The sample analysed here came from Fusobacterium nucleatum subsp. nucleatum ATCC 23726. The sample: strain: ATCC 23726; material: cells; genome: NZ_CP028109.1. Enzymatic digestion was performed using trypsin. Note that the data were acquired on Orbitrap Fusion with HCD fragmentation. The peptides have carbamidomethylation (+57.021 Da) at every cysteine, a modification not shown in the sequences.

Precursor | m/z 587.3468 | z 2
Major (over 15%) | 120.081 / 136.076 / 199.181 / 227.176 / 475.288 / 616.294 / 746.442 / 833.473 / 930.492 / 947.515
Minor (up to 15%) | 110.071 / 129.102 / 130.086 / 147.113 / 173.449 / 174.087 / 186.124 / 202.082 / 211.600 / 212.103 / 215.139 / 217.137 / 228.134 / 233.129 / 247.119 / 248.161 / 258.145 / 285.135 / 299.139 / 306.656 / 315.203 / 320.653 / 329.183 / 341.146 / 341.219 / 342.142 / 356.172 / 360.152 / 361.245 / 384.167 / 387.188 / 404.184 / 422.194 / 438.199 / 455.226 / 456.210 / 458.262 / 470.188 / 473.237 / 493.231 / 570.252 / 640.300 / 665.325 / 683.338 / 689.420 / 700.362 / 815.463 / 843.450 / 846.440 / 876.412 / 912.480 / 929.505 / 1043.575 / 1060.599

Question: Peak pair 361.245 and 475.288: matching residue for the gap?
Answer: gap=114.043; residue=asparagine (N); residue mass=114.043

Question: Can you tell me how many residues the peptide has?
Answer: It contains 11 residues.

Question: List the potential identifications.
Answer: ILNSGTLNLTK, probability 0.99

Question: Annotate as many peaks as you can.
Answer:
y1 +K	147.113
y2 +T	248.161
y3 +L	361.245
y4 +N	475.288
y6 +TL	689.420
y7 +G	746.442
y8 +S	833.473
y9 +N	947.515
y10 +L	1060.599
b2 +IL	227.176
b3 +N	341.219
y1-H2O	129.102
y1-NH3	130.086
y4-NH3	458.262
y8-H2O	815.463
y9-H2O	929.505
y9-NH3	930.492
y10-NH3	1043.575
a2	199.181
int NS-CO	174.087
int NS	202.082
int TL	215.139
int LN	228.134
int TLN	329.183
int NSGT	360.152
Likely interfering peptide: HFHAFLEPYPNEEK/3 at m/z 586.62, with b2 285.135, b3 422.194, b4 493.231, y5 616.294, b5 640.300, y7 876.412